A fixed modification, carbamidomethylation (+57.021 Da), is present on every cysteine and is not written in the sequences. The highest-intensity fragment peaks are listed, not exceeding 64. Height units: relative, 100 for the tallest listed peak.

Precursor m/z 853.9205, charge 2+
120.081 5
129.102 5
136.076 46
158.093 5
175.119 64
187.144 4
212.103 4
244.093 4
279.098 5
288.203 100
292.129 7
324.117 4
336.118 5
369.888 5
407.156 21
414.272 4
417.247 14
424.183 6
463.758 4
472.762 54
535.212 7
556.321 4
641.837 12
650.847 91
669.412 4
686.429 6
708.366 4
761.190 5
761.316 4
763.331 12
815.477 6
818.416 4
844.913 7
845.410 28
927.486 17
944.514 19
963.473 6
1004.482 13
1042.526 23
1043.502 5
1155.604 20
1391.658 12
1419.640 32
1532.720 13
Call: AGYDQLDEELRELR, very strong
Bond coverage: 9 of 13
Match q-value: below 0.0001
Taxon: Paracoccus denitrificans
Neutral mass: 1705.826 Da
Peak assignments: 136.076 (imm. Y); 158.093 (y1-NH3); 175.119 (y1); 244.093 (internal-DQ); 279.098 (internal-YD); 288.203 (y2); 292.129 (b3); 336.118 (internal-GYD); 407.156 (b4); 417.247 (y3); 463.758 (y7-H2O 2+); 472.762 (y7 2+); 535.212 (b5); 556.321 (y4-NH3); 641.837 (y10-H2O 2+); 650.847 (y10 2+); 669.412 (y5-NH3); 686.429 (y5); 708.366 (y11 2+); 763.331 (b7); 815.477 (y6); 844.913 (parent-H2O 2+); 845.410 (parent-NH3 2+); 927.486 (y7-NH3); 944.514 (y7); 1042.526 (y8-NH3); 1155.604 (y9-NH3); 1419.640 (b12); 1532.720 (b13)

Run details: Origin (species): Paracoccus denitrificans PD1222. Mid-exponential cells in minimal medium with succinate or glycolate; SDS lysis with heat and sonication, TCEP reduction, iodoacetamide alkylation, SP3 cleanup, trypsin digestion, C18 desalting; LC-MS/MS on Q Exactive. Recorded for this sample: strain: PD1222; material: cells; time: mid-exponential phase; extract: SDS lysate, tryptic peptides (SP3). Protein cleavage by trypsin. The instrument in this experiment was Q Exactive.